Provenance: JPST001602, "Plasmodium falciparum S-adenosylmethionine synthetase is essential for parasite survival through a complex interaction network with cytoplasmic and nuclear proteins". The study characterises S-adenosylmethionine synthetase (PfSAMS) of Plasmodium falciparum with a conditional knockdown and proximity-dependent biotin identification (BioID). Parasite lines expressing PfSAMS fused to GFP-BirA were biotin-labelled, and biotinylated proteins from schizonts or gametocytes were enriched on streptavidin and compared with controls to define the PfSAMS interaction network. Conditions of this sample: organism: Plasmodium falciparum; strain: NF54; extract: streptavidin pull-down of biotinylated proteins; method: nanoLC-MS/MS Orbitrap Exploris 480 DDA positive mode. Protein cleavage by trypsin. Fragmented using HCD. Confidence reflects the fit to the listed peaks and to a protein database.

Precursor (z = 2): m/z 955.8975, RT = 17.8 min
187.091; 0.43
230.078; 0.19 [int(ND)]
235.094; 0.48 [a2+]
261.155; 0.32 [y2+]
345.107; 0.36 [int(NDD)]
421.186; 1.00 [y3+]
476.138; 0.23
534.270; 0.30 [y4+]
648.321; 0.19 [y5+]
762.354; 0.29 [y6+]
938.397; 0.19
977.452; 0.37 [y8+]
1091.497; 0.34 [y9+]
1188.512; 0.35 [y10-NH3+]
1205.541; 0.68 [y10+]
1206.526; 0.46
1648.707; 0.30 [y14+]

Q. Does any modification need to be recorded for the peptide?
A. Yes, it bears carbamidomethylation on C14.

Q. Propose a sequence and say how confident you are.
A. MMNDDVNNTNNNIC[Carbamidomethyl]NK 0.99

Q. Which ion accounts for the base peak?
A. m/z 421.186 is y3+: the last 3 residues (CNK), charge 1+.

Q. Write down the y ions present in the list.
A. y2, y3, y4, y5, y6, y8, y9, y10 and y14.